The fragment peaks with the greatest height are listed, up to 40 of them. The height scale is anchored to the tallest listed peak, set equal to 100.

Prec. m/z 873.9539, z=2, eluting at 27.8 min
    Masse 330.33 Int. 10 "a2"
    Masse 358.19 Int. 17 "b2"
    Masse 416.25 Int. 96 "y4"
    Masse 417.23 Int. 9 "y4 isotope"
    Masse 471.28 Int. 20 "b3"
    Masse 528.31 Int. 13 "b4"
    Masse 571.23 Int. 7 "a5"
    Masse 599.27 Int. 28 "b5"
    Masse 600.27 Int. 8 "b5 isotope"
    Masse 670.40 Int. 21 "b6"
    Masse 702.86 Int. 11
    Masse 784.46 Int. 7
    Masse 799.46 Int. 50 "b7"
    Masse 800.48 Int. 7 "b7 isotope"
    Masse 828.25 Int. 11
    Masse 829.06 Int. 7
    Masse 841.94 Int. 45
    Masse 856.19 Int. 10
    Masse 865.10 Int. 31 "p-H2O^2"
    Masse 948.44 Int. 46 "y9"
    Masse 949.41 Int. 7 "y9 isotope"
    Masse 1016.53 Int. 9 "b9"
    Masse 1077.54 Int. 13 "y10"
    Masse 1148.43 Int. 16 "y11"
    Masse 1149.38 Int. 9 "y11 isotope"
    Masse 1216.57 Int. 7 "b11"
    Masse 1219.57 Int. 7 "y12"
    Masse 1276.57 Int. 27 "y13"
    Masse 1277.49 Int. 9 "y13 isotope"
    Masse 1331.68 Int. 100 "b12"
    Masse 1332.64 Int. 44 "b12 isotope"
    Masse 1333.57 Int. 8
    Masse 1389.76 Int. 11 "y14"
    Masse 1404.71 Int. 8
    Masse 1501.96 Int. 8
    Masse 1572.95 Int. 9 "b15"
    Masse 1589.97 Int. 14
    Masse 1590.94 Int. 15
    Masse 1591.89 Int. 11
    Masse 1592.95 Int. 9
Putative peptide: (+229.16)-GALGAAEGC(+57.02)SLDGLAR (99%)
Modifications: a TMT 6/10/11-plex tag on the N-terminus and carbamidomethylation on C9
Formula: C69[13C]4H124N21[15N]O25S
Intensity explained: 79%
Neutral mass: 1745.893 Da

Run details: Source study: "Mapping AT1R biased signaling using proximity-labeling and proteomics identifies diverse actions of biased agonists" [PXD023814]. Species of origin: Homo sapiens. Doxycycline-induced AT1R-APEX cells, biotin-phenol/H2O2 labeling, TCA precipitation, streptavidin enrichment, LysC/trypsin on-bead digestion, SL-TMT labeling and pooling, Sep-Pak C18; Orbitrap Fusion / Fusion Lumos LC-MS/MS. Sample conditions: material: cells (streptavidin-enriched proximity-labeled proteins); genotype: doxycycline-inducible AT1R-APEX overexpression; extract: biotin-streptavidin enrichment; method: TMT multiplexed labeling, Orbitrap. Enzyme: trypsin. Precursors were fragmented using CID. Expect fragment mass errors of up to 0.5 m/z.